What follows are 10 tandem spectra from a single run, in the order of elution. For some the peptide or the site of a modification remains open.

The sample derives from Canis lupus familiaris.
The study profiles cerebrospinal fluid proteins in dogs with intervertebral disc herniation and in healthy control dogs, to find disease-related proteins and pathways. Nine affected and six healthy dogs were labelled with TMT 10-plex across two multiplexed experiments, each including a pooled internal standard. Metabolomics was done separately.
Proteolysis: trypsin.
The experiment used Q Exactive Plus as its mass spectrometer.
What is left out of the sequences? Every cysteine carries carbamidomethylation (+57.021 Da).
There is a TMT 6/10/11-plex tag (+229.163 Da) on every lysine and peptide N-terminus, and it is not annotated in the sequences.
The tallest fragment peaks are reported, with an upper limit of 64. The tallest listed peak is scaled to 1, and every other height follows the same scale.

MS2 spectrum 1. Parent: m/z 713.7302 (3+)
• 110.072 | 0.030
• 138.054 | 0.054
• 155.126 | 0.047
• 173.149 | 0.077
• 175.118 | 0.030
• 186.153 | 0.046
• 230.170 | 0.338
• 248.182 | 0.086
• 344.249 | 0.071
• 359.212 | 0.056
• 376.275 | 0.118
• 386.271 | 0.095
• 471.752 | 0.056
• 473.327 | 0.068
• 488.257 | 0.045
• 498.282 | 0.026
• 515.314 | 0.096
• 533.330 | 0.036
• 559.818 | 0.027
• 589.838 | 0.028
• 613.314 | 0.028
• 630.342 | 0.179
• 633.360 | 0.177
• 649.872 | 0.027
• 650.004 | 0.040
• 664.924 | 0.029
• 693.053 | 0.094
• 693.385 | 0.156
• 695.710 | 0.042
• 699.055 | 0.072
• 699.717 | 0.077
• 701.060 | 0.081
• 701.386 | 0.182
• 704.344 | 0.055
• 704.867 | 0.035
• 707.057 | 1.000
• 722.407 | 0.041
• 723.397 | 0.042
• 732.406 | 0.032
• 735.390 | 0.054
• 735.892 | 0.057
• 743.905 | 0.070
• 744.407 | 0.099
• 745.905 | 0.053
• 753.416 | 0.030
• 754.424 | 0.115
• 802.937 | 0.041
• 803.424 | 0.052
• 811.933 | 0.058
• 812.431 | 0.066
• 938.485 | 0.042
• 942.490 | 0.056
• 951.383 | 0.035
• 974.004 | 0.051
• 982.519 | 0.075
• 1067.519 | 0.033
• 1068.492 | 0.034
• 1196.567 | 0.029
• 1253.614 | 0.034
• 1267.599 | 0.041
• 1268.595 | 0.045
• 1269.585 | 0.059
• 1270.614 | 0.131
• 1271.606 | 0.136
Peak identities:
707.057 → p-H2O+++
230.170 → whole tag
630.342 → b3+
633.360 → y3+
376.275 → y1+
754.424 → y11++
744.407 → b11-NH3++
515.314 → b2+
386.271 → b1+
743.905 → b11-H2O++
473.327 → y2+
812.431 → y12++ iso1
811.933 → y12++
471.752 → y6++
942.490 → y6+
745.905 → y11-NH3++
803.424 → y12-NH3++
802.937 → y12-H2O++
589.838 → b8-NH3++
613.314 → b3-NH3+
498.282 → b2-NH3+
Shortlist:
#1 REN(+0.98)GRVPRPPDCPK at M+2, probable, 90%

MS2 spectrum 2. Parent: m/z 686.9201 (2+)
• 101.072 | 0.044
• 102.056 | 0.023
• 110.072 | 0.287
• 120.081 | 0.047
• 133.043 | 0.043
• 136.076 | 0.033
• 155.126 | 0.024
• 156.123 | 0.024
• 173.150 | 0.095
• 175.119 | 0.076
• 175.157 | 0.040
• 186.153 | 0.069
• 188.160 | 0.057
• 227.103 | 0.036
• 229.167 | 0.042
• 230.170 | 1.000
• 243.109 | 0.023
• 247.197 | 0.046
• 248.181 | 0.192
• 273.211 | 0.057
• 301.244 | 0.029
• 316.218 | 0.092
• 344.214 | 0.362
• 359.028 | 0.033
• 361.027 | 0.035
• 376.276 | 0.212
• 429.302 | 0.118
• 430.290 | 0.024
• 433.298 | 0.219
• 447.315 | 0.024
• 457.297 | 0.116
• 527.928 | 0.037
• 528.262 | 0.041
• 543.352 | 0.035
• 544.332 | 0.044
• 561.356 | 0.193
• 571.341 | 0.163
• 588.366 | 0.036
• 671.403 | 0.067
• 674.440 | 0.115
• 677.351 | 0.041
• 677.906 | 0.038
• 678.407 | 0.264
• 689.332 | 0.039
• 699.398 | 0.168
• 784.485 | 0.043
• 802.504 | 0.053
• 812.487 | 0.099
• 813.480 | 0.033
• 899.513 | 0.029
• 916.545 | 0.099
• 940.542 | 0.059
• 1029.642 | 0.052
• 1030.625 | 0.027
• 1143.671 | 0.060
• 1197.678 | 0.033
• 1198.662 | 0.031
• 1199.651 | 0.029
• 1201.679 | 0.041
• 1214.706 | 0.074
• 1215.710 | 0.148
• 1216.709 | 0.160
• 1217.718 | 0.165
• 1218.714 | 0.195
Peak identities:
230.170 → whole tag
344.214 → b1+
678.407 → p-NH3++
433.298 → y2+
376.276 → y1+
561.356 → y3+
699.398 → b4+
571.341 → b3+
429.302 → a2+
457.297 → b2+
674.440 → y4+
812.487 → b5+
916.545 → y6+
316.218 → a1+
671.403 → a4+
940.542 → b6+
802.504 → y5+
101.072 → imm. Q
544.332 → y3-NH3+
784.485 → a5+
543.352 → a3+
899.513 → y6-NH3+
243.109 → NQ internal
Shortlist:
#1 NLNQLQGK, confident, 99%

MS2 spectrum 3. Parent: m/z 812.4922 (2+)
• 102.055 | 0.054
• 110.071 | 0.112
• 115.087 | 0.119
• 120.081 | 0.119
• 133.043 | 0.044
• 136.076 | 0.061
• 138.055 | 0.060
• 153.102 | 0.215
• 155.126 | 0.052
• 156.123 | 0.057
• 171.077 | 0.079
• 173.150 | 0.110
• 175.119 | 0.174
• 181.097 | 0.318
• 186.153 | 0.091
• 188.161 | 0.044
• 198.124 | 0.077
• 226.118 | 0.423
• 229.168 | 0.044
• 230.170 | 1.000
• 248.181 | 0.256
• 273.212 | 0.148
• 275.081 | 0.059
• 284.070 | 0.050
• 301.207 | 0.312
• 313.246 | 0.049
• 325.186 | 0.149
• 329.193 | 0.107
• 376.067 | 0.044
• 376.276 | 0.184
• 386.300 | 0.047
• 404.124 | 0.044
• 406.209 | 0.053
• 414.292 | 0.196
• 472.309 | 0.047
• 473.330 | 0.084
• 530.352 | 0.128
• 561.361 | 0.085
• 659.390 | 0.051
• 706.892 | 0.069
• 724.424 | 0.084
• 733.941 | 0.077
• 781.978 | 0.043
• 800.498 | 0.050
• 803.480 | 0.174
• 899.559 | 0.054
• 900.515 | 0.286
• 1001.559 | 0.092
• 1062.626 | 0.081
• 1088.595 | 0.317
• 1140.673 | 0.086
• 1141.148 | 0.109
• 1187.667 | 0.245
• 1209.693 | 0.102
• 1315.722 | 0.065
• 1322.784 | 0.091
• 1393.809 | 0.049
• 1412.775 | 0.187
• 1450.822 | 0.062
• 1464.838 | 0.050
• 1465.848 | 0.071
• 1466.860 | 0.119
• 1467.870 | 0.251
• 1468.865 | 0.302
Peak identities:
230.170 → whole tag
301.207 → b1+
414.292 → b2+
175.119 → y1+
803.480 → p-NH3++
273.212 → a1+
120.081 → imm. F
329.193 → y3+
1209.693 → y8+
1322.784 → y9+
561.361 → b3+
724.424 → b4+
1062.626 → y7+
136.076 → imm. Y
899.559 → y6+
800.498 → y5+
386.300 → a2+
Shortlist:
#1 ALFYVNKPGR at M+1, confident, 99%

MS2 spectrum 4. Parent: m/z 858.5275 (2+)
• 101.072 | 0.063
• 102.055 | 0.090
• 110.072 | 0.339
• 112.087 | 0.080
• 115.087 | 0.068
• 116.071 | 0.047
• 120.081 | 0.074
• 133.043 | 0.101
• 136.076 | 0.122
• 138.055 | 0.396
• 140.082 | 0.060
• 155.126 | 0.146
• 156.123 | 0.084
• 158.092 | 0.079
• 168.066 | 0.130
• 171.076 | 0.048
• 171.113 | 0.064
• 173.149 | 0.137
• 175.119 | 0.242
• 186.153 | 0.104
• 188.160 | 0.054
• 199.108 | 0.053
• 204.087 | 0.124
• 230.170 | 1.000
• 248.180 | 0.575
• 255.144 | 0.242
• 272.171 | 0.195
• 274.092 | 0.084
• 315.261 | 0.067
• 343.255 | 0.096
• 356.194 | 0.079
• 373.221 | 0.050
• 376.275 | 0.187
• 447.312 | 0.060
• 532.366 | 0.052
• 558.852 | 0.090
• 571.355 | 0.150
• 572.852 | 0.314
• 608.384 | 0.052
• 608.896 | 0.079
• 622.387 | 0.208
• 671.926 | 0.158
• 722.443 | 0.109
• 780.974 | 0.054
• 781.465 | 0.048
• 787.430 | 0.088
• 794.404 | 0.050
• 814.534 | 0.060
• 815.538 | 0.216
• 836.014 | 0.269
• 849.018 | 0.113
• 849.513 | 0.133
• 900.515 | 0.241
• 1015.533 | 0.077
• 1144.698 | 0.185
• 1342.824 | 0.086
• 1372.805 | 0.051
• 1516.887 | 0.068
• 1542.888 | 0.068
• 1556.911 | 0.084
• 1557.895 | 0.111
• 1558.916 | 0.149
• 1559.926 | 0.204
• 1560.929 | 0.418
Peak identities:
230.170 → whole tag
572.852 → b6++
175.119 → y1+
255.144 → y2-NH3+
900.515 → y8+
815.538 → b3+
622.387 → b7++
272.171 → y2+
1144.698 → b6+
671.926 → b8++
571.355 → y5+
849.513 → p-NH3++
849.018 → p-H2O++
722.443 → b9++
343.255 → b1+
102.055 → imm. E
787.430 → y7+
1342.824 → b8+
112.087 → imm. R-NH3
158.092 → y1-NH3+
356.194 → y3-NH3+
1015.533 → y9+
315.261 → a1+
1372.805 → y10+
373.221 → y3+
Shortlist:
#1 IKDISEVVTPR at M+1, confident, 99%

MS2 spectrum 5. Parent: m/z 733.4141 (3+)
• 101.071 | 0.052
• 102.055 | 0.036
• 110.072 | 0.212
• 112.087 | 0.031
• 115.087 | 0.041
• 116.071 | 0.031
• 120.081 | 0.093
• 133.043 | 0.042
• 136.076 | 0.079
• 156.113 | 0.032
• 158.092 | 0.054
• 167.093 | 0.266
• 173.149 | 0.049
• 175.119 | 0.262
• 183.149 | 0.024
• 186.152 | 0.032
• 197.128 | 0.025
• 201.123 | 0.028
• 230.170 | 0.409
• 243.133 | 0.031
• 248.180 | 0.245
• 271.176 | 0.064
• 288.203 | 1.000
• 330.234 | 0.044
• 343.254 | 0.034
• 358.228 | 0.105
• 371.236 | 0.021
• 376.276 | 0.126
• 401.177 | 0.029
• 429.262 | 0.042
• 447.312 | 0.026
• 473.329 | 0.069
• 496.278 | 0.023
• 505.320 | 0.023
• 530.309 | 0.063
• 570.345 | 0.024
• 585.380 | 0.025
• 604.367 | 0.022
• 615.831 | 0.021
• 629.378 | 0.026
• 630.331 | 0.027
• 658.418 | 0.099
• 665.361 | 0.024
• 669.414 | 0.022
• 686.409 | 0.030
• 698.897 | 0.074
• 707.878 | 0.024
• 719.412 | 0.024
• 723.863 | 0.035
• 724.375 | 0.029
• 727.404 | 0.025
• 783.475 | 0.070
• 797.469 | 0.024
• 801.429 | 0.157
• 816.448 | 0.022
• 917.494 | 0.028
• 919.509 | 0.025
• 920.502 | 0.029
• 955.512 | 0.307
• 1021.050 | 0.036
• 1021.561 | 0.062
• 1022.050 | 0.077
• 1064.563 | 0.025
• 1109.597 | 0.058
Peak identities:
288.203 → y2+
230.170 → whole tag
955.512 → b16++
175.119 → y1+
801.429 → b6+
358.228 → b1+
698.897 → y12++
783.475 → y7+
271.176 → y2-NH3+
530.309 → b3+
158.092 → y1-NH3+
101.071 → imm. Q
330.234 → a1+
429.262 → b2+
102.055 → imm. E
112.087 → imm. R-NH3
686.409 → b5+
920.502 → y17++
201.123 → TV internal
629.378 → b4+
727.404 → p-NH3+++
707.878 → b11++
496.278 → PGLLD internal
Shortlist:
#1 QATVGDINTERPGLLDLR at M+1, confident, 99%

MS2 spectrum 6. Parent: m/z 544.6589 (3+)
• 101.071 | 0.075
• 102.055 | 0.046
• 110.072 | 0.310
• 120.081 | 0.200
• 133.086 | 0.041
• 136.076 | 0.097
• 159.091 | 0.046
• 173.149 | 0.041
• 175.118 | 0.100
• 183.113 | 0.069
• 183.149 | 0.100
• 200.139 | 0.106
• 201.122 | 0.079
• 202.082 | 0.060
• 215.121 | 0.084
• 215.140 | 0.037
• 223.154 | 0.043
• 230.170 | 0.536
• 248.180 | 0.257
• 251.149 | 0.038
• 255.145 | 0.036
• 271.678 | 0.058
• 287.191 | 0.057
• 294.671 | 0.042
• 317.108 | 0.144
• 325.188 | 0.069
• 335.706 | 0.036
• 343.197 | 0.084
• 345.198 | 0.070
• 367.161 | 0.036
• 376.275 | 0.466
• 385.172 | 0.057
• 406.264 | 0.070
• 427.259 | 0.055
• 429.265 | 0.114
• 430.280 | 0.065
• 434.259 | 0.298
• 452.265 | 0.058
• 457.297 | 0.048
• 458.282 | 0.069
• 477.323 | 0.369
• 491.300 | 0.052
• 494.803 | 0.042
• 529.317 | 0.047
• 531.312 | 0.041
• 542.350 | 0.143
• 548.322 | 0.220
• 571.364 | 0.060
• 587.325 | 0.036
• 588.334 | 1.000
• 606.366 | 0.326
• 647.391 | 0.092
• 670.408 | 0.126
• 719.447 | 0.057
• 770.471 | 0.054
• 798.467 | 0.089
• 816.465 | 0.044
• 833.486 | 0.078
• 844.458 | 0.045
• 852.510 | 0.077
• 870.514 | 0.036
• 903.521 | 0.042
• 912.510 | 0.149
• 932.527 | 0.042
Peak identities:
588.334 → b4+
230.170 → whole tag
376.275 → y1+
477.323 → y2+
606.366 → y3+
434.259 → b2+
120.081 → imm. F
912.510 → b7+
798.467 → b6+
833.486 → y5+
406.264 → a2+
325.188 → PLN internal
287.191 → b1+
719.447 → y4+
770.471 → a6+
102.055 → imm. E
816.465 → y5-NH3+
531.312 → b3+
Shortlist:
#1 GFPGPLNIETK at M+1, confident, 99%

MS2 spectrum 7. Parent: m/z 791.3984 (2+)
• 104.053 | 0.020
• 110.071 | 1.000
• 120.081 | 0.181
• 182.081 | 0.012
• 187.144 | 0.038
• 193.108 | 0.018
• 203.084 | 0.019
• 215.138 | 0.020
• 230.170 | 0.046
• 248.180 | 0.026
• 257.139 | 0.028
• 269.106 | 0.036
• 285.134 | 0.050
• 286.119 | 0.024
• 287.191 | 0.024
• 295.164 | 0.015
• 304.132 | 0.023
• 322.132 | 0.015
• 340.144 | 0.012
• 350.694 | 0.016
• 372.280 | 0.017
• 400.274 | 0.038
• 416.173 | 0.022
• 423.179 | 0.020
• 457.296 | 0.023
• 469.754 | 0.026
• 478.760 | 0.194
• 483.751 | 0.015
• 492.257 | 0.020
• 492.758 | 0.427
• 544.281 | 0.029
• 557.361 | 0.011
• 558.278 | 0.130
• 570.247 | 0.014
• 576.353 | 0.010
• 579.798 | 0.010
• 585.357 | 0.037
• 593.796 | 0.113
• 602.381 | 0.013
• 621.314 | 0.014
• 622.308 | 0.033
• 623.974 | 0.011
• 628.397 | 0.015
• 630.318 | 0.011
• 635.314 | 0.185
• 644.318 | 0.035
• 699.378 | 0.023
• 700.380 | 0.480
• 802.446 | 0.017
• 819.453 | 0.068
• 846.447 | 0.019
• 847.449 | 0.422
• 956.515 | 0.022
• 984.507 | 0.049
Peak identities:
110.071 → imm. H
700.380 → b5+
492.758 → b7++
847.449 → b6+
635.314 → b10-H2O++
120.081 → imm. F
558.278 → b8++
593.796 → b9++
819.453 → a6+
285.134 → FH internal
984.507 → b7+
230.170 → whole tag
400.274 → b2+
187.144 → TL-CO internal
585.357 → b4+
269.106 → HM internal
644.318 → b10++
257.139 → FH-CO internal
287.191 → b1+
286.119 → MAT-H2O internal
457.296 → b3+
304.132 → MAT internal
956.515 → a7+
416.173 → FHM internal
104.053 → imm. M
215.138 → TL internal
203.084 → MA internal
372.280 → a2+
295.164 → y2+
483.751 → b7-H2O++
182.081 → y1+
340.144 → HMA internal
557.361 → a4+
Shortlist:
#1 GLGQDFHMATLY, confident, 99%

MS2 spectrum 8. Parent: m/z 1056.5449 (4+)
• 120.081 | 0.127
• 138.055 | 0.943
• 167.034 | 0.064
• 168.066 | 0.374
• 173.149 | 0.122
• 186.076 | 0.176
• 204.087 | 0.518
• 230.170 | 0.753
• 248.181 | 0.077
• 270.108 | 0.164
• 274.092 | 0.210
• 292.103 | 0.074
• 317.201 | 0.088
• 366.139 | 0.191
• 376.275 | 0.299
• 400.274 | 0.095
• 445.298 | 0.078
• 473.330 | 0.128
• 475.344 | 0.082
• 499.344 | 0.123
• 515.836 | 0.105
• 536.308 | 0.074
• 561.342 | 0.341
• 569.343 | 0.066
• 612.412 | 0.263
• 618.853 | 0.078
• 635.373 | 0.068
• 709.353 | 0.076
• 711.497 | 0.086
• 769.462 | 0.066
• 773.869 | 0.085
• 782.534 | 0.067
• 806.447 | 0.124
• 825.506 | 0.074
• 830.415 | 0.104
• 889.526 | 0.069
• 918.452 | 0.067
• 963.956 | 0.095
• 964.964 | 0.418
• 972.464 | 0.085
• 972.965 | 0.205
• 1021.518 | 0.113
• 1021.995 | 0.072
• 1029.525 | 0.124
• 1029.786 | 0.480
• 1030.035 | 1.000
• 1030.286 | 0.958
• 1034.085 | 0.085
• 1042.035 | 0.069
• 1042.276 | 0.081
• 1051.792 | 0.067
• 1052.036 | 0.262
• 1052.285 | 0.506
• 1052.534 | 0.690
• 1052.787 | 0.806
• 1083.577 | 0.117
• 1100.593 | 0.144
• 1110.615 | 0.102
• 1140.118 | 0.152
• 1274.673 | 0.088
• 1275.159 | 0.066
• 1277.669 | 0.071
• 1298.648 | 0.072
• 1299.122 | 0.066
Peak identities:
1052.787 → p-NH3++++ iso2
230.170 → whole tag
1052.534 → p-NH3++++ iso1
1052.285 → p-NH3++++
561.342 → y5++
376.275 → y1+
1052.036 → p-H2O++++
972.965 → b15++
1140.118 → y16++
120.081 → imm. F
806.447 → y9++
1083.577 → y15++
830.415 → b12++
963.956 → b15-H2O++
317.201 → b1+
773.869 → b11++
618.853 → y6++
709.353 → b10++
536.308 → y2+
635.373 → y3+
918.452 → b6+
Shortlist:
#1 SQCLAEVERDELP(+15.99)GDLPSLAADFVEDKEVCK, possible, 40%

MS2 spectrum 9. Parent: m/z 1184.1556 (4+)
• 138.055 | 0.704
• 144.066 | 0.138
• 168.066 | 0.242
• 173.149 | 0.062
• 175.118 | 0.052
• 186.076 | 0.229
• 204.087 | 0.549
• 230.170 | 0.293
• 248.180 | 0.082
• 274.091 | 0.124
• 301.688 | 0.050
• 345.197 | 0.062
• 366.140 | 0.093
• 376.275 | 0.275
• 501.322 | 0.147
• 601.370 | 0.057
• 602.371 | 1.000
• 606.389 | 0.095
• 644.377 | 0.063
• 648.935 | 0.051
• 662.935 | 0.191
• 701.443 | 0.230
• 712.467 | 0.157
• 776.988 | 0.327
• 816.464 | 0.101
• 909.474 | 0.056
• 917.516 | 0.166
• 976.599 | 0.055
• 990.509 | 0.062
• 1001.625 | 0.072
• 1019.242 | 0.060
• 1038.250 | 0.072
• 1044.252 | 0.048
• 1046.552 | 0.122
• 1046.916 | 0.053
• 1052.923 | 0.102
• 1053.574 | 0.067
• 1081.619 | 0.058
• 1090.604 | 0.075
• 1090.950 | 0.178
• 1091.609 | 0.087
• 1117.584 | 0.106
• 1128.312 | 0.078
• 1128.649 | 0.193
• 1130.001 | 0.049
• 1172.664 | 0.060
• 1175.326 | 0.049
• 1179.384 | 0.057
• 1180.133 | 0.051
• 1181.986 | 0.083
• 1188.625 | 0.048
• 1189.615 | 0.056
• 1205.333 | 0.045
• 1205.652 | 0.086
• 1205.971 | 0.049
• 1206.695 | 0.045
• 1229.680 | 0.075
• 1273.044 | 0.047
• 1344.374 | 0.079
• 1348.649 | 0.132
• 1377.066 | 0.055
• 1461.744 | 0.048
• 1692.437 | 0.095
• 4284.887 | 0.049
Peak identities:
602.371 → y3+
776.988 → b10++
230.170 → whole tag
376.275 → y1+
701.443 → y4+
1128.649 → b24+++ iso1
662.935 → b8++
917.516 → y6+
712.467 → b9++
501.322 → b5++
1348.649 → y10+
1046.552 → y7+
1117.584 → y8+
1052.923 → b22+++
816.464 → y5+
606.389 → b7++
1128.312 → b24+++
644.377 → b4+
345.197 → b1+
1019.242 → b21+++
1377.066 → b31+++
301.688 → y3++
1461.744 → y11+
1188.625 → y9+
1205.333 → b26+++
Shortlist:
#1 DTVVKPLLVEPEGIEKEETFNTLLCAAETDVPEK at M+3, probable, 90%
#2 DTVVKPLLVEPEGIEKEETFN(+0.98)TLLCAAETDVPEK at M+2, unlikely, 10%
The extra dalton could be deamidation or an isotope peak.

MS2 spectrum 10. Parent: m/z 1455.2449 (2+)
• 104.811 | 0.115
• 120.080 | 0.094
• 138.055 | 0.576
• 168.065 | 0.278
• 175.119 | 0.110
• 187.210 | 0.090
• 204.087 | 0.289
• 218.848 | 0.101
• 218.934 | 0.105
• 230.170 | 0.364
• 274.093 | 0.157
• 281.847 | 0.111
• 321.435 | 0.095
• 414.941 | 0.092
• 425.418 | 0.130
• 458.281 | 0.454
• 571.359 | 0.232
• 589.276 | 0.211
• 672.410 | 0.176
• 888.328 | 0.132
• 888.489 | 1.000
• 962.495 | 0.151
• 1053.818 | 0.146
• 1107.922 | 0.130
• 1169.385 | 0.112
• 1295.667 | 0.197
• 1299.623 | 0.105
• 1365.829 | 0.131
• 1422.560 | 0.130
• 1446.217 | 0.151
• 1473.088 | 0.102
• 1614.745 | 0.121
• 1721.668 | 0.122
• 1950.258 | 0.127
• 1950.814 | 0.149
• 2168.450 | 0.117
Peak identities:
888.489 → b6+
458.281 → b2+
230.170 → whole tag
571.359 → b3+
589.276 → y5+
1295.667 → y11+
672.410 → b4+
1446.217 → p-H2O++
962.495 → y8+
175.119 → y1+
120.080 → imm. F
Shortlist:
#1 LDLTTDPQGESLDVSFLFLGPMER, probable, 90%